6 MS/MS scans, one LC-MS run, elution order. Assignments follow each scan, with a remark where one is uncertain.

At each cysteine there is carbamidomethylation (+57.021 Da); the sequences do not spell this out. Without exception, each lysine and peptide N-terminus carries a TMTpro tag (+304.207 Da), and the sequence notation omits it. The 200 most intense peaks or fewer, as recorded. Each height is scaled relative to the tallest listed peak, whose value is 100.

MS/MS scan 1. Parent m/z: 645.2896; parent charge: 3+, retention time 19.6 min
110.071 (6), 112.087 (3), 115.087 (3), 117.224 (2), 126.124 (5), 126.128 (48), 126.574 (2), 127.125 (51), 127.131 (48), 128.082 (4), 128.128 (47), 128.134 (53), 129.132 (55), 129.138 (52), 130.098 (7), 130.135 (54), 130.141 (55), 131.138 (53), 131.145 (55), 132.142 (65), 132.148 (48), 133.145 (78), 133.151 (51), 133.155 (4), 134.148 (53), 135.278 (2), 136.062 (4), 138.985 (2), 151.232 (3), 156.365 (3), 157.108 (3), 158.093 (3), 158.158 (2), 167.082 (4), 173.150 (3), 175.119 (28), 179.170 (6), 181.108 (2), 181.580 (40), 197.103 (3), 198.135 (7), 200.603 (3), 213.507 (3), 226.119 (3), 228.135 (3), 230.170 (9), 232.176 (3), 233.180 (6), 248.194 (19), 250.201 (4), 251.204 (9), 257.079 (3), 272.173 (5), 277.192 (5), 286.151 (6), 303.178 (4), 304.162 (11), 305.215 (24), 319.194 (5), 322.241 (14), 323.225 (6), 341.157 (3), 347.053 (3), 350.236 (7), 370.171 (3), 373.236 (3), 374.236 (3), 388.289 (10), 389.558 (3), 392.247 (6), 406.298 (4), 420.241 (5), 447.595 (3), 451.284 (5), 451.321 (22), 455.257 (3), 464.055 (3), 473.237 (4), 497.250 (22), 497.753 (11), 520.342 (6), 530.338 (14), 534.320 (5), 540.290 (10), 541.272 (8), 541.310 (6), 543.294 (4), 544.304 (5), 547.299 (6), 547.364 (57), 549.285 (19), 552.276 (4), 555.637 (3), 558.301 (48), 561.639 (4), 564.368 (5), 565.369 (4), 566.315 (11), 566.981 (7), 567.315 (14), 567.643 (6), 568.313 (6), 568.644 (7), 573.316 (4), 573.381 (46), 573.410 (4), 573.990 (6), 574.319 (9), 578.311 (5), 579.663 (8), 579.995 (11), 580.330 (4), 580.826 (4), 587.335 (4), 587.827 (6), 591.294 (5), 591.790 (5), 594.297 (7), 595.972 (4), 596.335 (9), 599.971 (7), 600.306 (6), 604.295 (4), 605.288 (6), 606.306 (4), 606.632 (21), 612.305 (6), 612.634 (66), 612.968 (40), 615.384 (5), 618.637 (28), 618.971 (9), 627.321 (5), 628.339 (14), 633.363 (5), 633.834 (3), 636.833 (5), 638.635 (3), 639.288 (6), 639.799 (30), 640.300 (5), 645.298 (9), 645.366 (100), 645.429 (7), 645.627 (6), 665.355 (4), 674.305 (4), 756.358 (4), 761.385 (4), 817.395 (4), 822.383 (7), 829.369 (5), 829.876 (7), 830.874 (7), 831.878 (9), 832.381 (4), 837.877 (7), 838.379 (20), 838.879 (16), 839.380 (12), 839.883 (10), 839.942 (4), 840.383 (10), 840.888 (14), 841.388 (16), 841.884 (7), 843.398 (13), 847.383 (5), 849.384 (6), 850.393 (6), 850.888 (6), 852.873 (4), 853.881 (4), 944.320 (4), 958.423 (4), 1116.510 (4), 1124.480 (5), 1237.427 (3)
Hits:
#1 SSGGREDSES[+79.9663]PGTQR, probability 0.95
Chemical formula: C66[13C]7H122N23[15N]2O34P
What each peak is: y1 at 175.119, y2 at 303.178, y5 at 558.301, b1 at 392.247, b7(2+) at 497.250, b9(2+) at 605.288, y1-H2O at 157.108, y1-NH3 at 158.093, y2-NH3 at 286.151, y5-H2O at 540.290, y5-NH3 at 541.272, y6-H3PO4 at 627.321, y7-H3PO4 at 756.358, y8-H3PO4 at 843.398, y9-H3PO4 at 958.423, b10-H3PO4(2+) at 639.799, a2 at 451.284, parent-H3PO4(3+) at 612.634, parent-H2O(3+) at 639.288, imm R-NH3 at 112.087, intact tag at 305.215, reporter at 126.124, reporter at 126.128, reporter at 127.125, reporter at 127.131, reporter at 128.128, reporter at 128.134, reporter at 129.132, reporter at 129.138, reporter at 130.135, reporter at 130.141, reporter at 131.138, reporter at 131.145, reporter at 132.142, reporter at 132.148, reporter at 133.145, reporter at 133.151, reporter at 133.155, reporter at 134.148, b7(2+) iso1 at 497.753, parent-H3PO4(3+) iso1 at 612.968, b10-H3PO4(2+) iso1 at 640.300

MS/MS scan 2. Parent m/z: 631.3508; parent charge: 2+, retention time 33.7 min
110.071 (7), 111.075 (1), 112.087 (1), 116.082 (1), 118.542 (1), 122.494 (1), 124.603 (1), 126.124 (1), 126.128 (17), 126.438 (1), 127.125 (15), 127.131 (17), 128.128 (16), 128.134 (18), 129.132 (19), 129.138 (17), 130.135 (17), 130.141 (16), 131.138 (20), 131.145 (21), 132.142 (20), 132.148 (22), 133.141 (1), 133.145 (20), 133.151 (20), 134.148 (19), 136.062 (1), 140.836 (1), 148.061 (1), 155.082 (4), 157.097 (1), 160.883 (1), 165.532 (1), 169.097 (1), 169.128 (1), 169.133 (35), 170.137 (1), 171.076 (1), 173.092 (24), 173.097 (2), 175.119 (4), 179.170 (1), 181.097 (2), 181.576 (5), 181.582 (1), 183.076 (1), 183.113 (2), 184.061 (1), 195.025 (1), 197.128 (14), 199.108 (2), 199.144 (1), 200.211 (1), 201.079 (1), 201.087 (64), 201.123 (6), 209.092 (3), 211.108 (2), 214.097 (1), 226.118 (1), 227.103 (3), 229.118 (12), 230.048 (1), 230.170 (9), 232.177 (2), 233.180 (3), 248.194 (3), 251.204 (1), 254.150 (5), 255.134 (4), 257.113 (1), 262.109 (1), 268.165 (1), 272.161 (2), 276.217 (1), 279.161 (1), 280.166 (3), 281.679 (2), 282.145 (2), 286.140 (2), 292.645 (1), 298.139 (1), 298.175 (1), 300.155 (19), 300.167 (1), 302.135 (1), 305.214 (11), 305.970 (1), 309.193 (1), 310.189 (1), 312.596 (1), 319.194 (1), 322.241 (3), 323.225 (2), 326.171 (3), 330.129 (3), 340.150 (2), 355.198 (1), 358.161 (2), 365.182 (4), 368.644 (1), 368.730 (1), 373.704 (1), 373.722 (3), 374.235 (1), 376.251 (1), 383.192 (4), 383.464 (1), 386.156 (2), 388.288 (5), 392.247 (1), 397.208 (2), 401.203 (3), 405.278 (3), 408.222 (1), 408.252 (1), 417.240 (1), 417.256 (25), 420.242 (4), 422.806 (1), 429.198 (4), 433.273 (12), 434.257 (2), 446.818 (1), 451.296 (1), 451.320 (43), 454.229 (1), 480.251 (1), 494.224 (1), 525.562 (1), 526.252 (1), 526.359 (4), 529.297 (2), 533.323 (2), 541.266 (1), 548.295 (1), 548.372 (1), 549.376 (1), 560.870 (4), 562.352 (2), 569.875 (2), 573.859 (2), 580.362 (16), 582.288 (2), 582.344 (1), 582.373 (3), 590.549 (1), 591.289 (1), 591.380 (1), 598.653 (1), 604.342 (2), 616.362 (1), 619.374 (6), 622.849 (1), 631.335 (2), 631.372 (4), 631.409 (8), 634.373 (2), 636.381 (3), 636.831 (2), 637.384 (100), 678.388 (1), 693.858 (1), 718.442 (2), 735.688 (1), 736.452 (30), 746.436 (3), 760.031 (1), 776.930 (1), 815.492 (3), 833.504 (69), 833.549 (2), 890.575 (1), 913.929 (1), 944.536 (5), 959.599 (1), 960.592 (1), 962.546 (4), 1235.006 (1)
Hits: unassigned

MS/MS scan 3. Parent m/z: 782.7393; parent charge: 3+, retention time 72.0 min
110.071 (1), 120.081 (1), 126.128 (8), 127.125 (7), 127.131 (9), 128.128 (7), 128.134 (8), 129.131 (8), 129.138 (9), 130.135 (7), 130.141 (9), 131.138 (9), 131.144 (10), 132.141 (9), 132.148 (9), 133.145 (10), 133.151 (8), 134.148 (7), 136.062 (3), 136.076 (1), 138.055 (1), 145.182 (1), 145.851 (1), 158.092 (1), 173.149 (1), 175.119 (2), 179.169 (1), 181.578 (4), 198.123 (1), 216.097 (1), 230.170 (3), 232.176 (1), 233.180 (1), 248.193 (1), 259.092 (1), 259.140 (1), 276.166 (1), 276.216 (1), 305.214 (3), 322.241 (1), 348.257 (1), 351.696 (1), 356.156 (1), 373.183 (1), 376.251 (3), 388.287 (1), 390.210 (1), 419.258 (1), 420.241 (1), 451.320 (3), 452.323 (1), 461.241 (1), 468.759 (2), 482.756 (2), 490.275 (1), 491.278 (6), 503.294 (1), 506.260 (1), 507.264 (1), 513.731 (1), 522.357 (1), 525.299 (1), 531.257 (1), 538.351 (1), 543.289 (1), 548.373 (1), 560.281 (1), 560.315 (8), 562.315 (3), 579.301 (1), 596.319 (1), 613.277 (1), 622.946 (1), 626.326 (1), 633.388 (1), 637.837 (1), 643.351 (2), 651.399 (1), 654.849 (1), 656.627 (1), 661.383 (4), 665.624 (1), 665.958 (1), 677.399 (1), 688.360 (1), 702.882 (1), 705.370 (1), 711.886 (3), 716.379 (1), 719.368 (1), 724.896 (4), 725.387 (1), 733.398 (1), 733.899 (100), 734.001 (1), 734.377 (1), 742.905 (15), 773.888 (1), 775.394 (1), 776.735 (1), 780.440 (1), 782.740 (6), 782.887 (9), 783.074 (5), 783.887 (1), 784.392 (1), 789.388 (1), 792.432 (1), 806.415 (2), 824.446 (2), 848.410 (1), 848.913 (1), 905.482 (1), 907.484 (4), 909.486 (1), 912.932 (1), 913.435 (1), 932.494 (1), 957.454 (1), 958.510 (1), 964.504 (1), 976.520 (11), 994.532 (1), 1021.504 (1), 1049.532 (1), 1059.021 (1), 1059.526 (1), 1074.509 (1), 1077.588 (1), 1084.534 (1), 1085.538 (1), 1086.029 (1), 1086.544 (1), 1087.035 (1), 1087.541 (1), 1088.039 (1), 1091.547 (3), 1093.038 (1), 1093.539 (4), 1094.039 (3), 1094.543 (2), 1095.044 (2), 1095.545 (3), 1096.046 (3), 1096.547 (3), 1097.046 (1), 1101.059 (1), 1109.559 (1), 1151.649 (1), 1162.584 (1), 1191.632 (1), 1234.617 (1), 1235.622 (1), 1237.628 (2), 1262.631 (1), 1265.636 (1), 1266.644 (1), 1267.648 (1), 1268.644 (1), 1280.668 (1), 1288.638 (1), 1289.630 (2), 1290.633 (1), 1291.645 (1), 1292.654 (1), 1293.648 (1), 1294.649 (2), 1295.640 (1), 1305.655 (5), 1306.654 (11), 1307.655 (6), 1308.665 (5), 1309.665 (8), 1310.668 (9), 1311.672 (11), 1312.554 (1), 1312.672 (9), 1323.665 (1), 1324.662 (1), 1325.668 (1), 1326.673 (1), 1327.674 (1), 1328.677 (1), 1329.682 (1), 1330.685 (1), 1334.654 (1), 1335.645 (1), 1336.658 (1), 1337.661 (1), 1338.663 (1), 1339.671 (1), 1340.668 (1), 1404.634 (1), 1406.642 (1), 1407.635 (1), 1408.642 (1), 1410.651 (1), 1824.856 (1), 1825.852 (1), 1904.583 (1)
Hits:
#1 NSFREQLEEEEEAK, probability 0.60
What each peak is: y1 at 451.320, y2 at 522.357, y3 at 651.399, y4 at 780.440, y5 at 909.486, y8 at 1280.668, b1 at 419.258, b8(2+) at 654.849, b9(2+) at 719.368, b11(2+) at 848.410, b12 at 1824.856, b12(2+) at 912.932, y3-H2O at 633.388, y6-NH3 at 1021.504, y8-H2O at 1262.631, b4-NH3 at 792.432, b5-NH3(2+) at 461.241, b6-NH3 at 1049.532, b8-NH3 at 1291.645, parent-H2O(3+) at 776.735, parent(3+) at 782.740, imm F at 120.081, intact tag at 305.214, reporter at 126.128, reporter at 127.125, reporter at 127.131, reporter at 128.128, reporter at 128.134, reporter at 129.131, reporter at 129.138, reporter at 130.135, reporter at 130.141, reporter at 131.138, reporter at 131.144, reporter at 132.141, reporter at 132.148, reporter at 133.145, reporter at 133.151, reporter at 134.148, y1 iso1 at 452.323, parent(3+) iso1 at 783.074, b11(2+) iso1 at 848.913, b12(2+) iso1 at 913.435, b8-NH3 iso1 at 1292.654, b8-NH3 iso2 at 1293.648, b8-NH3 iso3 at 1294.649, b12 iso1 at 1825.852

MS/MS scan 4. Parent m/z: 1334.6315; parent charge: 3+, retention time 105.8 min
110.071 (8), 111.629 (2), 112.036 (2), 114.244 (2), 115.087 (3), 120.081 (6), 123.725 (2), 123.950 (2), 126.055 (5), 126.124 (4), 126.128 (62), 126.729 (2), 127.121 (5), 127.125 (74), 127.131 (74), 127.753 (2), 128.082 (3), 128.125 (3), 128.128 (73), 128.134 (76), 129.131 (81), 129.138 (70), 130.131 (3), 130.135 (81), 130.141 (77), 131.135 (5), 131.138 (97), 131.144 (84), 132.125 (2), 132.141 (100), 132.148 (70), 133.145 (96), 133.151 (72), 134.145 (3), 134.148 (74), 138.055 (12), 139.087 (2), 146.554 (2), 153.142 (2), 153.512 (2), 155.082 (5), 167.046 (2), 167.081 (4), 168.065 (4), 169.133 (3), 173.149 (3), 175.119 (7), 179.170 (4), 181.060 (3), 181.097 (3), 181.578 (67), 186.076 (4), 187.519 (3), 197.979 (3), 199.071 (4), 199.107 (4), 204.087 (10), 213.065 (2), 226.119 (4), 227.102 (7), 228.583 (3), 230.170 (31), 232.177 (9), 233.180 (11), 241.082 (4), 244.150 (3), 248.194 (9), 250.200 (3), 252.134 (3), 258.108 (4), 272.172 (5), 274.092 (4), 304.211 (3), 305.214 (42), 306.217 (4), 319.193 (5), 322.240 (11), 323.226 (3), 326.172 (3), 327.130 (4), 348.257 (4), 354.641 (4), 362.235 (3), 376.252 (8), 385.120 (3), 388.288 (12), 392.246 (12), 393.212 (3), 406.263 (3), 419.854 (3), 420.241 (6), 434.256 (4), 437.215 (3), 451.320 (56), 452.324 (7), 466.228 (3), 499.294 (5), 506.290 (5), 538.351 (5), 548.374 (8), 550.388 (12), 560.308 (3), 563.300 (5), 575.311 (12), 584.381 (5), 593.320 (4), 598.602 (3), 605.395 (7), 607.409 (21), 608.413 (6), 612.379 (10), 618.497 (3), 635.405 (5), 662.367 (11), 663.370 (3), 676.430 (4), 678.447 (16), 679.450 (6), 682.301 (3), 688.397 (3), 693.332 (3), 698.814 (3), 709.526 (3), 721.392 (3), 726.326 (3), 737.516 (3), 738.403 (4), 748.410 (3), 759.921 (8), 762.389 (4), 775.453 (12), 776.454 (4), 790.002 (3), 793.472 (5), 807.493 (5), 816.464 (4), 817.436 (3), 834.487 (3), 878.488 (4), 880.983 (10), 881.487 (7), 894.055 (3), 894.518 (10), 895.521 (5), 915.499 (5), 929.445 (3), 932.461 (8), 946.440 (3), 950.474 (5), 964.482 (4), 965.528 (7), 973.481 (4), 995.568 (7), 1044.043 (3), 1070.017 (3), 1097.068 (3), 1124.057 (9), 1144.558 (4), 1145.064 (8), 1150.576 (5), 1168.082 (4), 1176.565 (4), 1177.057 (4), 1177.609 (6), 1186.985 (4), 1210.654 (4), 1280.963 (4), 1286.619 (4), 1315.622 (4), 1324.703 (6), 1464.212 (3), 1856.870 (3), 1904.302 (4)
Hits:
#1 SNS[+79.9663]LEDEEGRGGNM[+15.9949]LVFVDVENTNTSEAGVK, probability 0.98
Chemical formula: C151[13C]14H268N41[15N]4O65PS
What each peak is: y1 at 451.320, y2 at 550.388, y3 at 607.409, y3(2+) at 304.211, y4 at 678.447, y5 at 807.493, y6 at 894.518, y7 at 995.568, y9 at 1210.654, y10 at 1324.703, b1 at 392.246, b2 at 506.290, b3-H3PO4 at 575.311, b4-H3PO4 at 688.397, b5-H3PO4 at 817.436, b6-H3PO4 at 932.461, b15-H3PO4(2+) at 946.440, b19-H3PO4(2+) at 1176.565, int(EAG) at 258.108, imm F at 120.081, intact tag at 305.214, reporter at 126.124, reporter at 126.128, reporter at 127.121, reporter at 127.125, reporter at 127.131, reporter at 128.125, reporter at 128.128, reporter at 128.134, reporter at 129.131, reporter at 129.138, reporter at 130.131, reporter at 130.135, reporter at 130.141, reporter at 131.135, reporter at 131.138, reporter at 131.144, reporter at 132.141, reporter at 132.148, reporter at 133.145, reporter at 133.151, reporter at 134.145, reporter at 134.148, intact tag iso1 at 306.217, y1 iso1 at 452.324, y3 iso1 at 608.413, y4 iso1 at 679.450, y6 iso1 at 895.521, b19-H3PO4(2+) iso1 at 1177.057

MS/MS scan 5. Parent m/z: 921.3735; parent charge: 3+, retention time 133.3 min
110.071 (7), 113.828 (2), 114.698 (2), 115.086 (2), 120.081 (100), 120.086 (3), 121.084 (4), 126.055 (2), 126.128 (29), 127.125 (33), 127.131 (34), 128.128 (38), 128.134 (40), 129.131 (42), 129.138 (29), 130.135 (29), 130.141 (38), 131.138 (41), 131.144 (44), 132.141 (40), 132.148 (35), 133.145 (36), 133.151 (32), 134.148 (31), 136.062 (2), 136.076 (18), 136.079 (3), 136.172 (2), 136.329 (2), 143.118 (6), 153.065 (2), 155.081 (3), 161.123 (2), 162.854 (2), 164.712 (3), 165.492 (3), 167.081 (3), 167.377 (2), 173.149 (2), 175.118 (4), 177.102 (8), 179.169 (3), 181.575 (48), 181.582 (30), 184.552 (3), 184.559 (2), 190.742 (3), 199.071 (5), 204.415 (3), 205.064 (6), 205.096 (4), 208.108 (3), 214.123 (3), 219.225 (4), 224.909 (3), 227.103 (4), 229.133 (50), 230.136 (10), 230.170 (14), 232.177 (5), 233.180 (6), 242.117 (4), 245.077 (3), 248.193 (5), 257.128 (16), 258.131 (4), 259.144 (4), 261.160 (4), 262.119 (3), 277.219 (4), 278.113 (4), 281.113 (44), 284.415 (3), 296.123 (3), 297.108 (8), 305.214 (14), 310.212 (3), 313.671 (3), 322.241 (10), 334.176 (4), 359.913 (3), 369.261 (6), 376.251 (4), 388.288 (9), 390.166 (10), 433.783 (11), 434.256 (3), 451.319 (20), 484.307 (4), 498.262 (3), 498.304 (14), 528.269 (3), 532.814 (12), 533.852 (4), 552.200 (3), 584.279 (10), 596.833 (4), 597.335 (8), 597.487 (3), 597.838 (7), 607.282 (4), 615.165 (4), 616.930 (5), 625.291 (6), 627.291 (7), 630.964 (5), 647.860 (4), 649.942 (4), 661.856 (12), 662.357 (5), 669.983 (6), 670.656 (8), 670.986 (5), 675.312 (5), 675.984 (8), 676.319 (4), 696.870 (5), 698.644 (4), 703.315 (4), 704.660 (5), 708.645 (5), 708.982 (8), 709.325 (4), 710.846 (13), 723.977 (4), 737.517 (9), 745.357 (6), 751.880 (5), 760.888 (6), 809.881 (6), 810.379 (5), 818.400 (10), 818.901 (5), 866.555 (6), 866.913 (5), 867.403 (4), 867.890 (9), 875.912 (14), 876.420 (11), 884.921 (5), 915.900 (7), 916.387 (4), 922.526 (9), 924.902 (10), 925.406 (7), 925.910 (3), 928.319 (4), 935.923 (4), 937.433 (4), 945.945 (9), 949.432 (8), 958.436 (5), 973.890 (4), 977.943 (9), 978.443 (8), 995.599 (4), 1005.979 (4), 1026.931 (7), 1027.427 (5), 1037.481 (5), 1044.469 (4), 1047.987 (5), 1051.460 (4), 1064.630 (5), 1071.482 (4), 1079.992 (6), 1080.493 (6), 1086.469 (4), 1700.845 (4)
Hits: no confident match

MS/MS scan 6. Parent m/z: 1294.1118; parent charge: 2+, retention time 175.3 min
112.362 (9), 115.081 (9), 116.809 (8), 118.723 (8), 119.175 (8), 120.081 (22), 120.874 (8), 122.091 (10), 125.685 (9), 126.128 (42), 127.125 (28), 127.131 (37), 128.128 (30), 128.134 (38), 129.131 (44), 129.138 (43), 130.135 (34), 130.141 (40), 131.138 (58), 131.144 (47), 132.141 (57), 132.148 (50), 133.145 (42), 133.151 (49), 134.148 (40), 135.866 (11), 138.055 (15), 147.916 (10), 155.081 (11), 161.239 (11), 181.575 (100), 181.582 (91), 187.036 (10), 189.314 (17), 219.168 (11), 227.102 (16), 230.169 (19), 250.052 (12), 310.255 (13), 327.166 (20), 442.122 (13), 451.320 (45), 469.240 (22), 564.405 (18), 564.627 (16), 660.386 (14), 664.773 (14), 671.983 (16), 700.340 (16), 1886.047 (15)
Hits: no peptide assigned

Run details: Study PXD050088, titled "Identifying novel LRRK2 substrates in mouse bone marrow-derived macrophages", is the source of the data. The material is from Mus musculus. Cleaved with trypsin. Run on Orbitrap Eclipse, fragmented with HCD.